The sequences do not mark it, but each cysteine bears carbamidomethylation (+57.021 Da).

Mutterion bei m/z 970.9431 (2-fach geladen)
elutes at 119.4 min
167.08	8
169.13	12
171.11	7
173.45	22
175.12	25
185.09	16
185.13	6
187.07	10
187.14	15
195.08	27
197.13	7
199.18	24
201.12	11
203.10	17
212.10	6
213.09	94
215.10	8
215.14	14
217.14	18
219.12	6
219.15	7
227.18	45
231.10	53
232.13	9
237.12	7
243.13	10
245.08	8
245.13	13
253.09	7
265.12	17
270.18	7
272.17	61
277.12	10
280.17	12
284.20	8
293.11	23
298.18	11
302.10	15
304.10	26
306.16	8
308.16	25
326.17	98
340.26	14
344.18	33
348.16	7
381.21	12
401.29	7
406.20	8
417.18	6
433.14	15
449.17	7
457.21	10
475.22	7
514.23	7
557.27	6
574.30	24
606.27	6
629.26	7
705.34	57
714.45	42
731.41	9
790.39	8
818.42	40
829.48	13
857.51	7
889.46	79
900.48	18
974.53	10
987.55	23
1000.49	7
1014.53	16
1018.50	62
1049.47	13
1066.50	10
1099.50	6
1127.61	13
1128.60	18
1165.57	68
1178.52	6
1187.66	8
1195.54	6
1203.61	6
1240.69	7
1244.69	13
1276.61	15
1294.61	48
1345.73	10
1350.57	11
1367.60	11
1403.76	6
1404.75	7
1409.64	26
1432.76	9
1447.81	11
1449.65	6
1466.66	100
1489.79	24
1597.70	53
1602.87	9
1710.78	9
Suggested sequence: ETIMGDEFEAIMRGENV
Estimated confidence: confident
Molecular formula: C81H129N21O30S2 | Explained intensity: 58% | Observed mass: 1939.872 Da
Fragment assignments:
ion	m/z
y2 +NV	232.13
y5 +RGE	574.30
y6 +M	705.34
y7 +I	818.42
y8 +A	889.46
y9 +E	1018.50
y10 +F	1165.57
y11 +E	1294.61
y12 +D	1409.64
y13 +G	1466.66
y14 +M	1597.70
y15 +I	1710.78
b2 +ET	231.10
b3 +I	344.18
b4 +M	475.22
b12	1367.60
y2-NH3	215.10
y5-NH3	557.27
y9-H2O	1000.49
y11-H2O	1276.61
b2-H2O	213.09
b3-H2O	326.17
b4-H2O	457.21
b5-H2O	514.23
b6-H2O	629.26
a2	203.10
int(AI)	185.13
int(GE)	187.07
int(TI-CO)	187.14
int(TI-H2O)	197.13
int(TI)	215.14
int(IM-CO)	217.14
int(DE)	245.08
int(IM)	245.13
int(EF)	277.12
int(GDE)	302.10
int(MGD)	304.10
int(FEA)	348.16
int(IMGD)	417.18
int(MGDE)	433.14
int(GDEF)	449.17

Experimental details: This one is from Fusobacterium nucleatum subsp. nucleatum ATCC 23726. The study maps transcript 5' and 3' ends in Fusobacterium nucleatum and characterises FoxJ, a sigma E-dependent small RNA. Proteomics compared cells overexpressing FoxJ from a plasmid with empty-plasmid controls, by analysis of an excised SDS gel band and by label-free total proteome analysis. Conditions of this sample: strain: ATCC 23726; material: cells; genome: NZ_CP028109.1. Proteins were cut into peptides with trypsin. The instrument was Orbitrap Fusion, and the fragmentation method was HCD.